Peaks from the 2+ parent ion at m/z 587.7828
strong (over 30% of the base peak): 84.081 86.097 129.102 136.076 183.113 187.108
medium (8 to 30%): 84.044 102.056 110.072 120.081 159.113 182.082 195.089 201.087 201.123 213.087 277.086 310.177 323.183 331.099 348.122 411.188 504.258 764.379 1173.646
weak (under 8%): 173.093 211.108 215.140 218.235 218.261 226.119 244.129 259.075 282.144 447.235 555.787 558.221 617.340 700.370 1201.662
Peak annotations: 182.082 = y1+, 310.177 = y2+, 447.235 = y3+, 504.258 = y4+, 617.340 = y5+, 764.379 = y6+, 211.108 = b2+, 282.144 = b3+, 411.188 = b4+, 558.221 = b5+, 84.044 = a1+, 183.113 = a2+, 323.183 = GHK internal, 348.122 = AEM(+15.99) internal, 84.081 = immonium K-NH3, 86.097 = immonium L/I, 102.056 = immonium E, 110.072 = immonium H, 136.076 = immonium Y
Proposed peptide: (-17.03)-QVAEM(+15.99)LGHKY - confident
Modifications: cyclisation to pyroglutamate on the N-terminus and oxidation on M5
Chemical formula: C52H79N13O16S
Theoretical neutral mass: 1173.5488 Da
Error: +1.9 ppm
Backbone bonds with an ion: 8 of 9
Measured neutral mass: 1173.551 Da

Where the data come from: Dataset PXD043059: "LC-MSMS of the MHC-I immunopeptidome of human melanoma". Organism: Homo sapiens. Sample details: extract: MHC class I immunoprecipitated peptides. The peptides were measured without protease digestion. Spectra were acquired on orbitrap.